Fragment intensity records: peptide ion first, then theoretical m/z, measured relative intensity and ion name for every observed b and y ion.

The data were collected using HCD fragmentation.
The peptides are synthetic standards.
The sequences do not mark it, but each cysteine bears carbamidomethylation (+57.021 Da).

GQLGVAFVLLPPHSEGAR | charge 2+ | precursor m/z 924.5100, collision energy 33
mz:175.1190; y:2.00; ion:y1
mz:186.0873; y:9.00; ion:b2
mz:299.1714; y:3.00; ion:b3
mz:303.1775; y:5.00; ion:y3
mz:356.1928; y:4.00; ion:b4
mz:432.2201; y:1.00; ion:y4
mz:455.2613; y:4.00; ion:b5
mz:519.2521; y:2.00; ion:y5
mz:526.2984; y:3.00; ion:b6
mz:673.3668; y:4.00; ion:b7
mz:753.3638; y:5.00; ion:y7
mz:772.4352; y:3.00; ion:b8
mz:850.4166; y:100.00; ion:y8
mz:885.5193; y:3.00; ion:b9
mz:963.5007; y:23.00; ion:y9
mz:1076.5847; y:29.00; ion:y10
mz:1175.6531; y:16.00; ion:y11
mz:1322.7216; y:16.00; ion:y12
mz:1393.7587; y:16.00; ion:y13
mz:1492.8270; y:1.00; ion:y14
mz:1549.8485; y:3.00; ion:y15

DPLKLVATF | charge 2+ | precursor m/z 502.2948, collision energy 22
mz:166.0863; y:100.00; ion:y1
mz:213.0870; y:9.00; ion:b2
mz:267.1339; y:60.01; ion:y2
mz:326.1711; y:9.00; ion:b3
mz:338.1711; y:20.00; ion:y3
mz:369.2314; y:4.00; ion:b7++
mz:396.2549; y:1.00; ion:y7++
mz:419.7553; y:26.00; ion:b8++
mz:437.2395; y:2.00; ion:y4
mz:444.7813; y:11.00; ion:y8++
mz:454.2660; y:7.00; ion:b4
mz:550.3235; y:4.00; ion:y5
mz:567.3501; y:9.00; ion:b5
mz:666.4185; y:39.99; ion:b6
mz:678.4185; y:16.00; ion:y6
mz:737.4556; y:68.99; ion:b7
mz:791.5026; y:12.00; ion:y7
mz:838.5033; y:81.98; ion:b8

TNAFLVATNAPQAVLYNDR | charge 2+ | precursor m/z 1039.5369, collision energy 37
mz:175.1190; y:41.99; ion:y1
mz:216.0979; y:60.99; ion:b2
mz:287.1350; y:100.00; ion:b3
mz:290.1459; y:8.00; ion:y2
mz:404.1888; y:11.00; ion:y3
mz:434.2034; y:22.00; ion:b4
mz:547.2875; y:12.00; ion:b5
mz:567.2521; y:18.01; ion:y4
mz:646.3559; y:4.00; ion:b6
mz:680.3362; y:26.00; ion:y5
mz:681.3441; y:8.00; ion:y12++
mz:717.3930; y:2.00; ion:b7
mz:779.4046; y:9.00; ion:y6
mz:850.4418; y:8.00; ion:y7
mz:978.5003; y:2.00; ion:y8
mz:1003.5208; y:1.00; ion:b10
mz:1075.5531; y:60.99; ion:y9
mz:1146.5902; y:20.00; ion:y10
mz:1260.6332; y:20.00; ion:y11
mz:1361.6808; y:24.00; ion:y12
mz:1432.7179; y:42.99; ion:y13
mz:1531.7864; y:18.99; ion:y14
mz:1644.8704; y:6.00; ion:y15

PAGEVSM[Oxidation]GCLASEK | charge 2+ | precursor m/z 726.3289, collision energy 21
mz:147.1128; y:9.58; ion:y1
mz:169.0972; y:22.34; ion:b2
mz:226.1186; y:4.25; ion:b3
mz:276.1554; y:13.83; ion:y2
mz:355.1612; y:51.07; ion:b4
mz:363.1874; y:32.98; ion:y3
mz:434.2245; y:17.02; ion:y4
mz:454.2296; y:63.82; ion:b5
mz:541.2617; y:13.83; ion:b6
mz:547.3086; y:10.64; ion:y5
mz:642.2839; y:19.15; ion:y12++
mz:677.8025; y:22.34; ion:y13++
mz:688.2971; y:9.58; ion:b7
mz:707.3392; y:4.25; ion:y6
mz:764.3607; y:32.98; ion:y7
mz:905.3492; y:3.19; ion:b9
mz:911.3961; y:17.02; ion:y8
mz:998.4282; y:100.00; ion:y9
mz:1018.4332; y:12.77; ion:b10
mz:1089.4703; y:19.15; ion:b11
mz:1097.4966; y:43.63; ion:y10
mz:1176.5023; y:9.58; ion:b12
mz:1226.5392; y:4.25; ion:y11
mz:1283.5607; y:37.23; ion:y12
mz:1305.5449; y:11.70; ion:b13
mz:1354.5978; y:4.25; ion:y13

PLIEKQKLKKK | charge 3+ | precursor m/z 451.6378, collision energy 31
mz:147.1128; y:21.00; ion:y1
mz:211.1441; y:32.01; ion:b2
mz:275.2078; y:12.00; ion:y2
mz:324.2282; y:4.00; ion:b3
mz:403.3027; y:3.00; ion:y3
mz:450.8213; y:12.00; ion:y7++
mz:453.2708; y:3.00; ion:b4
mz:475.8053; y:4.00; ion:b8++
mz:515.3426; y:18.01; ion:y8++
mz:516.3868; y:9.00; ion:y4
mz:539.8528; y:7.00; ion:b9++
mz:571.8846; y:100.00; ion:y9++
mz:581.3657; y:3.00; ion:b5
mz:603.9003; y:12.00; ion:b10++
mz:628.4266; y:75.00; ion:y10++
mz:644.4818; y:9.00; ion:y5
mz:772.5403; y:5.00; ion:y6
mz:900.6353; y:7.00; ion:y7
mz:1029.6779; y:5.00; ion:y8

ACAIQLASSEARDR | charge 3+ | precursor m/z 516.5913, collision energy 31
mz:175.1190; y:10.00; ion:y1
mz:232.0750; y:20.00; ion:b2
mz:259.1457; y:2.00; ion:y4++
mz:303.1122; y:14.00; ion:b3
mz:367.1830; y:2.00; ion:y6++
mz:410.6990; y:2.00; ion:y7++
mz:416.1962; y:2.00; ion:b4
mz:446.2176; y:9.00; ion:y8++
mz:502.7596; y:16.00; ion:y9++
mz:566.7889; y:39.99; ion:y10++
mz:623.3309; y:42.99; ion:y11++
mz:658.8495; y:100.00; ion:y12++
mz:733.3588; y:3.00; ion:y6
mz:738.8648; y:8.00; ion:y13++
mz:820.3907; y:1.00; ion:y7
mz:891.4279; y:1.00; ion:y8

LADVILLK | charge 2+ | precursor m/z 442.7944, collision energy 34
mz:147.1128; y:52.98; ion:y1
mz:185.1284; y:43.99; ion:b2
mz:260.1969; y:52.00; ion:y2
mz:300.1554; y:22.00; ion:b3
mz:373.2809; y:54.00; ion:y3
mz:399.2238; y:68.99; ion:b4
mz:486.3650; y:28.00; ion:y4
mz:512.3079; y:37.01; ion:b5
mz:585.4334; y:26.00; ion:y5
mz:625.3920; y:5.00; ion:b6
mz:700.4603; y:91.99; ion:y6
mz:771.4974; y:100.00; ion:y7

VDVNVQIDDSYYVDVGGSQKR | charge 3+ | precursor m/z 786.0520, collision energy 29
mz:175.1190; y:33.33; ion:y1
mz:215.1026; y:50.00; ion:b2
mz:314.1711; y:22.22; ion:b3
mz:366.2116; y:11.11; ion:y7++
mz:428.2140; y:55.57; ion:b4
mz:473.2592; y:11.11; ion:y9++
mz:518.3045; y:11.11; ion:y4
mz:527.2824; y:27.78; ion:b5
mz:575.3260; y:5.55; ion:y5
mz:632.3475; y:61.13; ion:y6
mz:636.3226; y:11.11; ion:y11++
mz:655.3409; y:5.55; ion:b6
mz:679.8386; y:16.66; ion:y12++
mz:731.4158; y:50.00; ion:y7
mz:737.3521; y:16.66; ion:y13++
mz:794.8655; y:55.57; ion:y14++
mz:846.4428; y:61.13; ion:y8
mz:851.4076; y:72.22; ion:y15++
mz:915.4368; y:100.00; ion:y16++
mz:945.5112; y:38.89; ion:y9
mz:964.9711; y:44.43; ion:y17++
mz:1021.9926; y:33.33; ion:y18++
mz:1071.5267; y:11.11; ion:y19++
mz:1108.5746; y:44.43; ion:y10
mz:1129.0402; y:11.11; ion:y20++
mz:1271.6378; y:22.22; ion:y11
mz:1358.6699; y:16.66; ion:y12
mz:1473.6969; y:11.11; ion:y13
mz:1588.7238; y:16.66; ion:y14
mz:1701.8079; y:11.11; ion:y15

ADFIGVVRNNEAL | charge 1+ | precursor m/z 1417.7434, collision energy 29
mz:504.2453; y:2.00; ion:b5
mz:603.3137; y:5.00; ion:b6
mz:702.3821; y:1.00; ion:b7
mz:716.3686; y:2.00; ion:y6
mz:858.4832; y:6.00; ion:b8
mz:971.5269; y:2.00; ion:y9
mz:972.5261; y:2.00; ion:b9
mz:1084.6110; y:2.00; ion:y10
mz:1086.5691; y:2.00; ion:b10
mz:1215.6117; y:12.00; ion:b11
mz:1231.6793; y:100.00; ion:y11
mz:1286.6488; y:3.00; ion:b12

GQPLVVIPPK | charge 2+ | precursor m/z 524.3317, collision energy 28
mz:147.1128; y:5.00; ion:y1
mz:186.0873; y:35.01; ion:b2
mz:244.1656; y:4.00; ion:y2
mz:283.1401; y:1.00; ion:b3
mz:341.2183; y:56.01; ion:y3
mz:396.2242; y:2.00; ion:b4
mz:431.7917; y:100.00; ion:y8++
mz:454.3024; y:7.00; ion:y4
mz:495.2926; y:1.00; ion:b5
mz:553.3708; y:10.00; ion:y5
mz:594.3610; y:2.00; ion:b6
mz:652.4392; y:25.00; ion:y6
mz:707.4450; y:1.00; ion:b7
mz:765.5233; y:9.00; ion:y7
mz:862.5760; y:75.00; ion:y8

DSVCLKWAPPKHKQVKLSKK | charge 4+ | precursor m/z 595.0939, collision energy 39
mz:147.1128; y:100.00; ion:y1
mz:159.1128; y:28.00; ion:y4+++
mz:203.0663; y:49.00; ion:b2
mz:275.2078; y:29.00; ion:y2
mz:302.1347; y:12.00; ion:b3
mz:362.2398; y:34.01; ion:y3
mz:462.1653; y:14.00; ion:b4
mz:475.3239; y:31.01; ion:y4
mz:480.7340; y:6.00; ion:b8++
mz:548.3535; y:33.01; ion:y9++
mz:575.2494; y:10.00; ion:b5
mz:603.4188; y:17.00; ion:y5
mz:612.4009; y:12.00; ion:y10++
mz:641.8343; y:10.00; ion:b11++
mz:660.9274; y:49.00; ion:y11++
mz:692.7469; y:10.00; ion:y17+++
mz:702.4872; y:10.00; ion:y6
mz:709.4537; y:99.02; ion:y12++
mz:744.9723; y:16.00; ion:y13++
mz:830.5458; y:26.00; ion:y7
mz:838.0120; y:13.00; ion:y14++
mz:889.4236; y:18.99; ion:b7
mz:958.6407; y:27.00; ion:y8
mz:960.4608; y:8.00; ion:b8
mz:1095.6997; y:13.00; ion:y9
mz:1320.8474; y:8.00; ion:y11

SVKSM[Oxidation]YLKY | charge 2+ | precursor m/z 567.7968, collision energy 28
mz:182.0812; y:50.98; ion:y1
mz:187.1077; y:33.01; ion:b2
mz:275.1387; y:4.00; ion:b5++
mz:310.1761; y:81.98; ion:y2
mz:315.2027; y:5.00; ion:b3
mz:356.6703; y:4.00; ion:b6++
mz:402.2347; y:6.00; ion:b4
mz:413.2124; y:4.00; ion:b7++
mz:423.2602; y:10.00; ion:y3
mz:474.7466; y:100.00; ion:y7++
mz:477.2599; y:15.00; ion:b8++
mz:524.2808; y:12.00; ion:y8++
mz:549.2701; y:16.00; ion:b5
mz:586.3235; y:10.00; ion:y4
mz:712.3334; y:38.99; ion:b6
mz:820.3909; y:62.01; ion:y6
mz:825.4175; y:75.98; ion:b7
mz:948.4859; y:71.00; ion:y7
mz:953.5125; y:10.00; ion:b8

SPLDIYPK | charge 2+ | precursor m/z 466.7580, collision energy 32
mz:147.1128; y:11.00; ion:y1
mz:185.0921; y:26.00; ion:b2
mz:244.1656; y:100.00; ion:y2
mz:298.1761; y:4.00; ion:b3
mz:407.2289; y:23.00; ion:y3
mz:413.2031; y:14.00; ion:b4
mz:423.2420; y:60.99; ion:y7++
mz:520.3130; y:16.00; ion:y4
mz:526.2871; y:5.00; ion:b5
mz:635.3399; y:50.98; ion:y5
mz:689.3505; y:2.00; ion:b6
mz:748.4240; y:50.98; ion:y6
mz:845.4767; y:6.00; ion:y7

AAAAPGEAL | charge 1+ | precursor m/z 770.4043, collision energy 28
mz:214.1186; y:8.00; ion:b3
mz:285.1557; y:5.00; ion:b4
mz:382.2085; y:1.00; ion:b5
mz:486.2558; y:100.00; ion:y5
mz:557.2930; y:10.00; ion:y6
mz:568.2725; y:9.00; ion:b7
mz:639.3097; y:5.00; ion:b8